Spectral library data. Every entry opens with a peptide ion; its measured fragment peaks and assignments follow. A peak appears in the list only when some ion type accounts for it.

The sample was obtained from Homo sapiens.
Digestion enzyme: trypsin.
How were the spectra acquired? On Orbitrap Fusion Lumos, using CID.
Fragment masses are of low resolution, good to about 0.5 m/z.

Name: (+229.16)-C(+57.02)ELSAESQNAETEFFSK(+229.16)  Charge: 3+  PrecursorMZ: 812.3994
376.3, 54 "y1"
463.4, 65 "y2"
464.3, 12 "y2 M+1"
610.5, 54 "y3"
611.4, 26 "y3 M+1"
625.1, 10 "b9^2"
632.4, 13 "b3"
660.6, 60 "b10^2"
725.1, 33 "b11^2"
757.5, 46 "y4"
758.5, 27 "y4 M+1"
775.8, 19 "b12^2"
790.4, 9 "b5"
831.3, 63 "b13-H2O^2"
840.2, 34 "b13^2"
886.6, 12 "y5"
913.8, 84 "b14^2"
919.5, 34 "b6"
920.5, 16 "b6 M+1"
986.9, 14 "b15^2"
987.5, 100 "y6"
1030.9, 72 "b16^2"
1134.6, 16 "b8"
1319.6, 9 "b10"
1448.7, 10 "b11"
Confidence: very strong, 99%